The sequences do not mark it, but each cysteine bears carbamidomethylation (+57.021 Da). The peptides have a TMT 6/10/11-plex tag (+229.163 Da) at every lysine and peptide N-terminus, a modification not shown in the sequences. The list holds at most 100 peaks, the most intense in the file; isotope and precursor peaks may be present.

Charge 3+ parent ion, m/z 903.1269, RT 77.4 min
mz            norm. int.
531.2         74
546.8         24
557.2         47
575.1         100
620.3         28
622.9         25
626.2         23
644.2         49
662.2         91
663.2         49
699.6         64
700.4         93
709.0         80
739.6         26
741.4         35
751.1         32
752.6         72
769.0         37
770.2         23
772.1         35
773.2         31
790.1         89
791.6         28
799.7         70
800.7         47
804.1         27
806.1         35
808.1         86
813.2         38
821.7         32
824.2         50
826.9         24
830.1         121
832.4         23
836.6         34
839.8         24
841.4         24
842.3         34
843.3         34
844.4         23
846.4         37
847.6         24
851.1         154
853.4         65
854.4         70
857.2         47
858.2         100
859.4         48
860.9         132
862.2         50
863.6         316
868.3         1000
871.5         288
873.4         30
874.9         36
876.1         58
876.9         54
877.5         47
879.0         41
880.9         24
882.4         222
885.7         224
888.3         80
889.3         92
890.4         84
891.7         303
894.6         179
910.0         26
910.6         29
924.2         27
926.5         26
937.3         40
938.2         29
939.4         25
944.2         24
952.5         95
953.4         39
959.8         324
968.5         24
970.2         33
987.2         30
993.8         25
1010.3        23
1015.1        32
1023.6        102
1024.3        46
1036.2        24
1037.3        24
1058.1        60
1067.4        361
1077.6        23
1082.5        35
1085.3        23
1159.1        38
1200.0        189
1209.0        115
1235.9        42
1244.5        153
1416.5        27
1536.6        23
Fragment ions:
575.1 → y6
662.2 → y7 +S
889.3 → y9 +VQ
531.2 → b3 +LST
741.4 → b5 +PL
1244.5 → b9
1416.5 → b11 +TA
709.0 → b11^2
860.9 → b14^2 +SES
959.8 → b16^2 +VV
1023.6 → b17^2 +Q
1209.0 → b21^2
644.2 → y7-H2O
952.5 → b7-H2O
1067.4 → b18^2 or b8-NH3
1200.0 → b21-H2O^2 or b21-NH3^2
663.2 → y7+i
What it could be:
- LSTPLQTNCTASESVVQSPSVATT	high
Mods: only the fixed ones
Precursor error: +0.1 ppm
Protein: Aminoacyl tRNA synthase complex-interacting multifunctional protein 1 (Aimp1, P31230)
Location: 82-105
Organism: Mus musculus
Observed mass: 2706.359 Da
Peptide ends: one end was not made by the enzyme
Residues whose order the peaks leave open: L1-T3, P4-L5, Q6-C9, T10-A11, S12-S14, P19-V21, A22-T24

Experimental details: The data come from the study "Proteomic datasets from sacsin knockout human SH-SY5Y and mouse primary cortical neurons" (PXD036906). Sample source (organism): Mus musculus. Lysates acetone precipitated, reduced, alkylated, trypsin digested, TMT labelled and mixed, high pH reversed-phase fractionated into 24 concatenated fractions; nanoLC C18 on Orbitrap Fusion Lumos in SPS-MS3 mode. Digestion of the proteins employed trypsin. Tandem mass spectra were obtained by CID. Fragment tolerance: 0.5 m/z.